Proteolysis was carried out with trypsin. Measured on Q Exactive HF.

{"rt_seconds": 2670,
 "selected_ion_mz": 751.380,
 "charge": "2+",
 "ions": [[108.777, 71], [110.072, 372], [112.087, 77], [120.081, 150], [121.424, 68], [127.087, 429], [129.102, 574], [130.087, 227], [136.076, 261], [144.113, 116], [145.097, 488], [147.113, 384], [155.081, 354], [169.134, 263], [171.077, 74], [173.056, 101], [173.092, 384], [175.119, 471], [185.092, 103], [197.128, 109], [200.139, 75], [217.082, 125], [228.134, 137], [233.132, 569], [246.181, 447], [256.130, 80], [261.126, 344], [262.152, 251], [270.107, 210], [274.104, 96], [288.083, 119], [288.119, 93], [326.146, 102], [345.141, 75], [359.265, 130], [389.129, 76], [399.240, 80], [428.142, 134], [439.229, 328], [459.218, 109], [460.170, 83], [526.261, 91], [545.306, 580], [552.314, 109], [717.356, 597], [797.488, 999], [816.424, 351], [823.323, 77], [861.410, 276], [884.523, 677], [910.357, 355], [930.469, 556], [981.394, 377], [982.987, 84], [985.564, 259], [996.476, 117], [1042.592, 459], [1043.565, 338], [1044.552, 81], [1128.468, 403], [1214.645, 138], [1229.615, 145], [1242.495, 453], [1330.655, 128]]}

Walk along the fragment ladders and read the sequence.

Given a precursor m/z of 751.380 and a charge of 2+, the neutral mass equals 1500.745 Da.

y series read C-terminus first; origin at water plus a proton (19.018):
y1 147.113: +128.095 = K
y2 246.181: +99.068 = V
y3 359.265: +113.084 = L/I
y 797.488: +438.223 = an unassigned stretch
y 884.523: +87.035 = S
y 985.564: +101.041 = T
y 1042.592: +57.028 = G
y 1214.645: +172.053 = a gap (could be D + G, in either order)
End of the y ladder to MH+: 287.11 = a gap (could be T + W, in either order)

In the b series, reading runs from the N-terminus and begins at a proton (1.007):
b2 173.092: +172.085 = a gap (could be A + T, in either order)
b3 288.119: +115.027 = D
b4 345.141: +57.022 = G
b5 460.170: +115.029 = D

The steps fix [172.085 Da]DGDGTS[438.223 Da]LVK, where a mass stands for residues that they leave open. I and L are not distinguished.

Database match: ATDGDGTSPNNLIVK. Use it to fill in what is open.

AT weighs 172.085, for the gap of 172.085.
PNNL weighs 438.223, for the gap of 438.223.
Its calculated mass is 1500.742 Da, and the precursor gives 1500.745.

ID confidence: very high, 99%
Annotation: y1-H2O = 129.102 | y1-NH3 = 130.087 | a2 = 145.097 | y1 = 147.113 | b2-H2O = 155.081 | b2 = 173.092 | y2 = 246.181 | b3-H2O = 270.107 | internal-TDG = 274.104 | internal-DGD = 288.083 | b3 = 288.119 | internal-PNN = 326.146 | b4 = 345.141 | y3 = 359.265 | internal-TDGD = 389.129 | internal-PNNL = 439.229 | b5 = 460.170 | internal-PNNLI = 552.314 | y7 = 797.488 | y8 = 884.523 | y9 = 985.564 | y10 = 1042.592 | y12 = 1214.645